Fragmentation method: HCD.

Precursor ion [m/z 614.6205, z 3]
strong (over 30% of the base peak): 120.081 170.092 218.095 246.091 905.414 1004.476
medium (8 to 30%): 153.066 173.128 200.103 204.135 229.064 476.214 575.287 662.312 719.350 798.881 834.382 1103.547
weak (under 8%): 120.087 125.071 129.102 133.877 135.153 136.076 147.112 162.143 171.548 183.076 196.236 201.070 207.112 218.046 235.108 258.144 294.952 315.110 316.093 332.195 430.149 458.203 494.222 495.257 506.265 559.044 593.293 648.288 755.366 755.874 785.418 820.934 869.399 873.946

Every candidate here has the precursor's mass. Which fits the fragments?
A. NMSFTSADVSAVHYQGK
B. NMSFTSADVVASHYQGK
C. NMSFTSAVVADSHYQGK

Option C, NMSFTSAVVADSHYQGK. Count the b and y ions that match: 8 for A, 9 for B and 12 for C.

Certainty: 0.99
Fragment matches: 120.081 is immonium F, 129.102 is y1-H2O, 136.076 is immonium Y, 147.112 is y1, 204.135 is y2, 207.112 is internal SF-CO, 218.095 is a2, 229.064 is b2-NH3, 235.108 is internal SF, 246.091 is b2, 258.144 is internal SAV, 315.110 is b3-H2O, 316.093 is b3-NH3, 332.195 is y3, 494.222 is y9-NH3 2+, 495.257 is y4, 719.350 is y6, 755.366 is y14 2+, 755.874 is y14 2+ iso1, 798.881 is y15 2+, 834.382 is y7, 905.414 is y8, 1004.476 is y9, 1103.547 is y10